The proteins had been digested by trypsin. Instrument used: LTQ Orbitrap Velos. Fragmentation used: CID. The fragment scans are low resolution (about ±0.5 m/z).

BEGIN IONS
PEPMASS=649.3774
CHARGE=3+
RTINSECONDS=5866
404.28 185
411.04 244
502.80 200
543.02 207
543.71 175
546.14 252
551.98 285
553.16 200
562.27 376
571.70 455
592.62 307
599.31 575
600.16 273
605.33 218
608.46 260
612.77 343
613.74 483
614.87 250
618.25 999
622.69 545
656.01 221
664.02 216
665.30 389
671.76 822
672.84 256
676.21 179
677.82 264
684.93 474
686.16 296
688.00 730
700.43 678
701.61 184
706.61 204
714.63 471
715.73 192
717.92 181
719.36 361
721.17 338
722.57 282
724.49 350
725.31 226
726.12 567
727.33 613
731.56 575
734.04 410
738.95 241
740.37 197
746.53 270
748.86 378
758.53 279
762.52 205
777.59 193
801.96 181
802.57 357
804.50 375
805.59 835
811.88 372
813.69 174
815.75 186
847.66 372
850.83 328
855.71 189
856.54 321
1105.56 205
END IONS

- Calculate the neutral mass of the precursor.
  The neutral mass is 1945.110 Da, from (m/z − 1.00728) × 3.

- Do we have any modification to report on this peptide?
  None.

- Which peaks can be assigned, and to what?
  y4 404.28, y6 +VD 618.25, y7 +I 731.56, y11^2 571.70, b7 805.59, b10^2 +PVT 551.98, b11^2 +L 608.46, b12^2 +I 665.30, b13^2 +V 714.63, b15^2 +DS 815.75, b10-H2O^2 543.02, b12-H2O^2 656.01, a7 777.59

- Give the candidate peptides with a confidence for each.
  RLHELGVPVTLIVDSAAR
Probability: 99%

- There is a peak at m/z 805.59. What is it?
  The m/z 805.59 peak is b7, meaning the first 7 residues (RLHELGV), charge 1+.

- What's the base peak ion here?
  m/z 618.25 is labelled y6, which refers to the last 6 residues (VDSAAR), charge 1+.

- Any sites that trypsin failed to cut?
  1, on the C-terminal side of R1.